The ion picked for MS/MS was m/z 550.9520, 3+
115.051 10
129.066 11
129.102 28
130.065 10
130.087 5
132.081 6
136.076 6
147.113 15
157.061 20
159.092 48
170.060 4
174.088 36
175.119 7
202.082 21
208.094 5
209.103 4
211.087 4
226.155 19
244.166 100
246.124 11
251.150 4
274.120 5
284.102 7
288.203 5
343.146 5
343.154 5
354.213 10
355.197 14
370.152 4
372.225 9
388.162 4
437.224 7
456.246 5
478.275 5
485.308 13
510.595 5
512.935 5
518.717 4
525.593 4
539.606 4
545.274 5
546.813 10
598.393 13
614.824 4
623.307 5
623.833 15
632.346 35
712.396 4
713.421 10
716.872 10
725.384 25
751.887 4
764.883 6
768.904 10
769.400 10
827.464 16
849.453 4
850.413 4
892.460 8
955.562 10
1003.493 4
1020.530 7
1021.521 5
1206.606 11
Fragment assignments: y1-H2O = 129.102, y1-NH3 = 130.087, y1 = 147.113, imm. W = 159.092, a2 = 174.088, b2 = 202.082, y2-H2O = 226.155, y2 = 244.166, int SW-CO = 246.124, int SW = 274.120, y3-H2O = 354.213, y3-NH3 = 355.197, b3-H2O = 370.152, y3 = 372.225, b3 = 388.162, int GNHK = 437.224, int NDLL = 456.246, y4 = 485.308, y13 3+ = 512.935, b9-NH3 2+ = 518.717, parent-NH3 3+ = 545.274, y9 2+ = 546.813, y5 = 598.393, y11-NH3 2+ = 623.833, y11 2+ = 632.346, y6 = 713.421, y12-NH3 2+ = 716.872, y12 2+ = 725.384, y13 2+ = 768.904, y13 2+ M+1 = 769.400, y7 = 827.464, y8 = 955.562
Top hit: NSWGNHKNDLLQPK [near certain]
Modified residues: none
Elemental formula: C72H111N23O22
Calculated monoisotopic mass: 1649.8274 Da
Backbone bonds with an ion: 12 of 13
Precursor neutral mass: 1649.834 Da
Residues the ladder does not order: G4-N5

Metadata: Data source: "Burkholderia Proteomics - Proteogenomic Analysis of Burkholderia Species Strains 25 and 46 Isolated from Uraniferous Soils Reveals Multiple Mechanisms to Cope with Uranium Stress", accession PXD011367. The biological material was derived from Burkholderia sp. H5.7(2011). The sample: strain: SRS-46; genome: SAMN08567954; material: cells; treatment: untreated (no uranium); dose: 0 µM uranium; time: 1 day; medium: 4 M medium with 0.04% yeast extract. Proteolysis was carried out with trypsin. MS used: Q Exactive.